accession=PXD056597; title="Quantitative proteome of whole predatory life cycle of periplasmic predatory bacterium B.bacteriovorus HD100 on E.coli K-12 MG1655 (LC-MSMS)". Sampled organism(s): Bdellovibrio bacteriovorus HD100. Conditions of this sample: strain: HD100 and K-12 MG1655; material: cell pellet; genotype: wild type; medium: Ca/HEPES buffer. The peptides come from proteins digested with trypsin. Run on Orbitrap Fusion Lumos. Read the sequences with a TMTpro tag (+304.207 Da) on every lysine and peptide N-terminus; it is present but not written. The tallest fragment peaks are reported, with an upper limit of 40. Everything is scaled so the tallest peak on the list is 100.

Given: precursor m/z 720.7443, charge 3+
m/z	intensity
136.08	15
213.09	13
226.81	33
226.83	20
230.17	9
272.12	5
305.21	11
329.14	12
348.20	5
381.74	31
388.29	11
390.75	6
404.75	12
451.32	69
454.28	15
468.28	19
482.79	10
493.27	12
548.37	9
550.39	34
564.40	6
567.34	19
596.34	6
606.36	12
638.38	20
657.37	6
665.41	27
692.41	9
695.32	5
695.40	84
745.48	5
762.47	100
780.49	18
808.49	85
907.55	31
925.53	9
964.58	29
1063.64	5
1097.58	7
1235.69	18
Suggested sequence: YVAGIVGVGDYPDVK, probability 0.99
PTMs: only the fixed ones
Backbone bonds with an ion: 13 of 14
Precursor neutral mass: 2159.211 Da
Fragment matches:
immonium Y 136.08
internal PD 213.09
internal VGD 272.12
whole tag 305.21
internal GVGD 329.14
y4^2 381.74
y1 451.32
b1 468.28
y2 550.39
b2 567.34
b3 638.38
y3 665.41
b4 695.40
y4 762.47
a5 780.49
b5 808.49
b6 907.55
y5 925.53
b7 964.58
b8 1063.64
y7 1097.58
b10 1235.69